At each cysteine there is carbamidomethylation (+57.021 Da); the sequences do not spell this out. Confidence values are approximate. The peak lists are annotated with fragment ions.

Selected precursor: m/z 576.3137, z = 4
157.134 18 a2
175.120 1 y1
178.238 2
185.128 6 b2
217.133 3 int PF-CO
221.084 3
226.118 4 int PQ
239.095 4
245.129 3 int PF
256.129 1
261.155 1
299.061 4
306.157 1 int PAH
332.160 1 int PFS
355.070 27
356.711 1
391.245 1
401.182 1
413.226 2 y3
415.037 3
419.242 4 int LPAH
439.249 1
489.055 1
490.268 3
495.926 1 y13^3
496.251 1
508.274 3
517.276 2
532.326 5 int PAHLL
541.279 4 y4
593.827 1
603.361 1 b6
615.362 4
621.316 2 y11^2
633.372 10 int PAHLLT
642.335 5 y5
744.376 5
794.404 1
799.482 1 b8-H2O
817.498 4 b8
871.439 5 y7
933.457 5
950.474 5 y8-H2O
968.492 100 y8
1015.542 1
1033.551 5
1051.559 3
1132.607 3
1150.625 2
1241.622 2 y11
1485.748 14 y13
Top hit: ALPAHLLTPFSSVPQTTQTHR (almost certain)
Modifications: none | Elemental formula: C103H164N30O30 | Theoretical neutral mass: 2301.2230 Da | Mass error: +1.2 ppm | Bonds covered: 10 of 20 | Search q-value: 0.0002 | From protein: Kinesin-like protein (LOC113498683, A0A7E5W254) | Taxon: Trichoplusia ni | Measured neutral mass: 2301.226 Da

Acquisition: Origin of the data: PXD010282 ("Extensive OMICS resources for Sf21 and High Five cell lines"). Organisms in this study: Spodoptera frugiperda and Trichoplusia ni. The sample: strain: High Five; material: cells; extract: tryptic peptides, high pH reversed-phase prefractionated; method: MaxQuant Andromeda peak list, HCD FTMS. Proteins were digested with trypsin. These are deconvoluted peaks, so an ion of higher charge, the precursor included, can appear at its 1+ m/z.